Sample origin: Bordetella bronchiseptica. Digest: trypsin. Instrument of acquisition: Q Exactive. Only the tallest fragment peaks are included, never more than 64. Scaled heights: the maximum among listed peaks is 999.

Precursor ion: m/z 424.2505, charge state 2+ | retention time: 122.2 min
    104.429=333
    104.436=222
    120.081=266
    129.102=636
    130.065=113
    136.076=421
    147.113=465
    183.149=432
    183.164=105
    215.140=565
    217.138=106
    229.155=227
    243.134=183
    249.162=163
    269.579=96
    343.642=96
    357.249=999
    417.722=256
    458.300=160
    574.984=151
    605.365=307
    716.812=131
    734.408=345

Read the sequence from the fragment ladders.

Neutral mass 846.486 Da (precursor m/z 424.2505, 2+).

y fragments, read from the C-terminus, starting with one water and one proton (19.018):
y1 147.113: +128.095 = K
y3 357.249: +210.136 = a gap, perhaps L/I + P
y4 458.300: +101.051 = T
y5 605.365: +147.065 = F
y6 734.408: +129.043 = E
Taking the last y ion from MH+ leaves 113.09 = L/I

Putting the steps together: LEFT[gap 210.136]K. This is not a full sequence. L is written for L/I.

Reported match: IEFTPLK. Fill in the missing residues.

PL weighs 210.137, for the gap of 210.136.
Whole peptide: calculated 846.485 Da, measured 846.486.

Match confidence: almost certain
Fragment matches: {"y1": 147.113, "y3": 357.249, "y4": 458.300, "y5": 605.365, "y6": 734.408, "b2": 243.134, "y1-H2O": 129.102, "a2": 215.140, "imm. F": 120.081}